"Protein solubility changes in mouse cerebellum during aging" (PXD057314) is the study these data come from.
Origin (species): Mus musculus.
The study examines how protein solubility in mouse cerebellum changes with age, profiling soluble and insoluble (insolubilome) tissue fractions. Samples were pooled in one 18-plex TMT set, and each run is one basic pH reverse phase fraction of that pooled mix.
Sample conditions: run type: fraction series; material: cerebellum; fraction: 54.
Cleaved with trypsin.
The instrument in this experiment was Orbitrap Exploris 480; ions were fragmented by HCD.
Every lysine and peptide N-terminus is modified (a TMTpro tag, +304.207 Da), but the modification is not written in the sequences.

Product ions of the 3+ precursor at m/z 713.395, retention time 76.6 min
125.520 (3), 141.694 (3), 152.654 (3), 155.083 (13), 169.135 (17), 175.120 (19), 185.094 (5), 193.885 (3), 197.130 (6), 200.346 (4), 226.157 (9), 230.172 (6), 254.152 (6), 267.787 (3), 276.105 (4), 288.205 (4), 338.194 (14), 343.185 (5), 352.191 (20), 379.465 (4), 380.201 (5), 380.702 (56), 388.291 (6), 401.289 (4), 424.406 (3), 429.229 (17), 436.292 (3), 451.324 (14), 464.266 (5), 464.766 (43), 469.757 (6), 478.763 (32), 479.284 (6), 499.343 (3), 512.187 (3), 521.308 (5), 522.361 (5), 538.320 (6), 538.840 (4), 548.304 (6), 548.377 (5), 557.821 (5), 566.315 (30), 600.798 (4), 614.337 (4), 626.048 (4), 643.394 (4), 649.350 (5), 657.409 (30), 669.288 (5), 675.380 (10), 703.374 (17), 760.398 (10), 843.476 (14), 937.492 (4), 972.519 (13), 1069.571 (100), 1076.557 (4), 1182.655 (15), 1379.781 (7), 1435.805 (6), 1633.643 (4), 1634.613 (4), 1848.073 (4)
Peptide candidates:
1. SSSHGPVLPEADQQILR	confident, 99%
Chemical formula: C86[13C]7H153N25[15N]2O30
Calculated monoisotopic mass: 2137.1452 Da
Matched intensity: 68%
Bonds covered: 13 of 16
Protein: Autophagy-related protein 2 homolog B (Atg2b, Q80XK6)
Observed mass: 2137.163 Da
Residues the ladder does not order: S1-S2, A11-D12
Assigned peaks: 155.083 = int GP | 169.135 = int PV-CO | 175.120 = y(1) | 197.130 = int PV | 254.152 = int GPV | 288.205 = y(2) | 343.185 = b(4)-H2O(2+) | 352.191 = b(4)(2+) | 380.702 = b(5)(2+) | 401.289 = y(3) | 429.229 = b(6)(2+) | 469.757 = b(7)-H2O(2+) | 478.763 = b(7)(2+) | 479.284 = b(2) | 538.320 = a(3) | 548.304 = b(3)-H2O | 566.315 = b(3) | 657.409 = y(5) | 669.288 = int PEADQQ | 675.380 = a(4) | 703.374 = b(4) | 760.398 = b(5) | 843.476 = y(7) | 972.519 = y(8) | 1069.571 = y(9) | 1182.655 = y(10) | 1435.805 = y(13)